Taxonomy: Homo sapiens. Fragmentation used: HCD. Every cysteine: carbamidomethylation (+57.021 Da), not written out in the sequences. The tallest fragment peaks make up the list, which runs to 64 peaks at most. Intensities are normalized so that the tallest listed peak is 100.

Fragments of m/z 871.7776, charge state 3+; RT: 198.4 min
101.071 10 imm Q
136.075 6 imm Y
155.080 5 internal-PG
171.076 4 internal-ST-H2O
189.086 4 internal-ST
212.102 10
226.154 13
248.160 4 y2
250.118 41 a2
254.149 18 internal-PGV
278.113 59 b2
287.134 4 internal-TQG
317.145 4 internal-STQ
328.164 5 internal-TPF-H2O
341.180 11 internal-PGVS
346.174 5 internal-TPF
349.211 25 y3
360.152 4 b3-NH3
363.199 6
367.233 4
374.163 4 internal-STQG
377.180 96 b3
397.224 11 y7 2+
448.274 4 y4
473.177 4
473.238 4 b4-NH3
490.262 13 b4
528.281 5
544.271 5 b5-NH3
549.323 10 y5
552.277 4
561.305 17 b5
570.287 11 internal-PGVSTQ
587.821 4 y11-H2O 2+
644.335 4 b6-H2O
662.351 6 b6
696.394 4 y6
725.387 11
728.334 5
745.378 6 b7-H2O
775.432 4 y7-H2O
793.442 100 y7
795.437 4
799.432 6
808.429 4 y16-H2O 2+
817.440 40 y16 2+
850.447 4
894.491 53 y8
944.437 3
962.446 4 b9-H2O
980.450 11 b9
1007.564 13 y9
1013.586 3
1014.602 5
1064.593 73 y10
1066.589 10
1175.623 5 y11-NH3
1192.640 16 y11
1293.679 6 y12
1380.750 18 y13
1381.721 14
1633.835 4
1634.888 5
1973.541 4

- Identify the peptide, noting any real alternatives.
  NYVLATTGCPGVSTQGLTPFTVTTK (confidence 99%)

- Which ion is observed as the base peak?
  The signal at m/z 793.442 is annotated y7: the last 7 residues (PFTVTTK), charge 1+.

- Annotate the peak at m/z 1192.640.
  m/z 1192.640 is identified as y11, representing the last 11 residues (QGLTPFTVTTK), charge 1+.

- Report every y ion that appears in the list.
  y2, y3, y4, y5, y6, y7, y8, y9, y10, y11, y12, y13 and y16.